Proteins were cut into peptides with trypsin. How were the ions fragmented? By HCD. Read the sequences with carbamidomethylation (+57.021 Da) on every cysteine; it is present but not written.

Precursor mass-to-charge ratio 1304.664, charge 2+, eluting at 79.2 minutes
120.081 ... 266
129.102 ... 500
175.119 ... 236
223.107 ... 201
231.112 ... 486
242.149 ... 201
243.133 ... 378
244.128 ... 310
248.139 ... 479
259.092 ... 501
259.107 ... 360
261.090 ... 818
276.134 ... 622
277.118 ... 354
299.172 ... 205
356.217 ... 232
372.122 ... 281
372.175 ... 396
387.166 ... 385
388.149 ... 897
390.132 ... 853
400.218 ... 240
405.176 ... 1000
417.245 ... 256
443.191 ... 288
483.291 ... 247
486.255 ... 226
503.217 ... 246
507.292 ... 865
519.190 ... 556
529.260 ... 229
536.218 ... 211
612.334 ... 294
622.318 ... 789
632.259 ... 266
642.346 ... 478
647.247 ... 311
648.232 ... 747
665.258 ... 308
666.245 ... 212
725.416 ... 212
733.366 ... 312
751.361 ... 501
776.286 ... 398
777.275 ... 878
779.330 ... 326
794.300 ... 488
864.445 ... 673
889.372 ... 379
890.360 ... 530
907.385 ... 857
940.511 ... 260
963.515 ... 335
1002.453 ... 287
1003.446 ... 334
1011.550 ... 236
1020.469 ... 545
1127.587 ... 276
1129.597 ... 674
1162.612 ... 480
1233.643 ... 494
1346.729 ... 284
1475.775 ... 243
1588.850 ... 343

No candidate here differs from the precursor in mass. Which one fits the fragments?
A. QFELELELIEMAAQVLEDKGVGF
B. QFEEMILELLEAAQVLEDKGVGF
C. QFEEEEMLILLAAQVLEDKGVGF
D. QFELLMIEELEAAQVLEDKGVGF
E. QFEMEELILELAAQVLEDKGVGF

QFEMEELILELAAQVLEDKGVGF, listed as E. How many b and y ions match? 10 for A, 14 for B, 11 for C, 11 for D and 18 for E.

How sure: high
Fragment annotation: {"120.081": "imm(F)", "223.107": "y2+", "243.133": "EL internal", "244.128": "DK internal", "248.139": "a2+", "259.092": "EE internal", "259.107": "b2-NH3+", "261.090": "EM internal", "276.134": "b2+", "277.118": "FE internal", "299.172": "AQV internal", "356.217": "ELI internal", "372.122": "EME-H2O internal", "372.175": "EEL internal", "387.166": "b3-H2O+", "388.149": "b3-NH3+", "390.132": "EME internal", "400.218": "DKGV internal", "405.176": "b3+", "486.255": "LEDK internal", "503.217": "MEEL internal", "507.292": "y5+", "519.190": "b4-NH3+", "536.218": "b4+", "622.318": "y6+", "647.247": "b5-H2O+", "648.232": "b5-NH3+", "665.258": "b5+", "751.361": "y7+", "776.286": "b6-H2O+", "777.275": "b6-NH3+", "794.300": "b6+", "864.445": "y8+", "889.372": "b7-H2O+", "890.360": "b7-NH3+", "907.385": "b7+", "963.515": "y9+", "1002.453": "b8-H2O+", "1003.446": "b8-NH3+", "1020.469": "b8+", "1162.612": "y11+", "1233.643": "y12+", "1346.729": "y13+", "1475.775": "y14+", "1588.850": "y15+"}